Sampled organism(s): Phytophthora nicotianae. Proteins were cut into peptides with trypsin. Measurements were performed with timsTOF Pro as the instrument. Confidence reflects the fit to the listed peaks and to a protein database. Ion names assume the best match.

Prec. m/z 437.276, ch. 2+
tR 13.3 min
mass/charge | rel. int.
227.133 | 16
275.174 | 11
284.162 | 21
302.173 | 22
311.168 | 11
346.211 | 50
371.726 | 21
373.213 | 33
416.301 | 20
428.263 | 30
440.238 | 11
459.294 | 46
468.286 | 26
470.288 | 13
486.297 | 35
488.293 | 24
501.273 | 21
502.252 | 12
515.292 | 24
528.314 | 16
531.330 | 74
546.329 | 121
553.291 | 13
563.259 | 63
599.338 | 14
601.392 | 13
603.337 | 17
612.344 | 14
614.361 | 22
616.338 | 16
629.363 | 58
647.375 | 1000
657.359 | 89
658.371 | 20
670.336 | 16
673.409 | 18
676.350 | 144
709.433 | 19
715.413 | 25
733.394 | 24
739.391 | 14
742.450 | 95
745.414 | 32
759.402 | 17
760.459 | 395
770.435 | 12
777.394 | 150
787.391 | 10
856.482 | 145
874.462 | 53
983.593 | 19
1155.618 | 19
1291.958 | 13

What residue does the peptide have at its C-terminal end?
Lysine (K).

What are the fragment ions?
* 275.174 = y2+
* 284.162 = int(LTS-H2O)
* 302.173 = int(LTS)
* 346.211 = y3+
* 371.726 = y7-H2O++
* 373.213 = int(TSIA)
* 459.294 = y4+
* 528.314 = y5-H2O+
* 546.329 = y5+
* 629.363 = y6-H2O+
* 647.375 = y6+
* 709.433 = b7-H2O+
* 742.450 = y7-H2O+
* 760.459 = y7+

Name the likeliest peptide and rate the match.
1. ILTSIAQK | high, 99%

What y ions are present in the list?
y2, y3, y4, y5, y6 and y7.

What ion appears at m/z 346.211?
Identity of m/z 346.211: y3+ - the last 3 residues (AQK), charge 1+.

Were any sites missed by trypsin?
None present.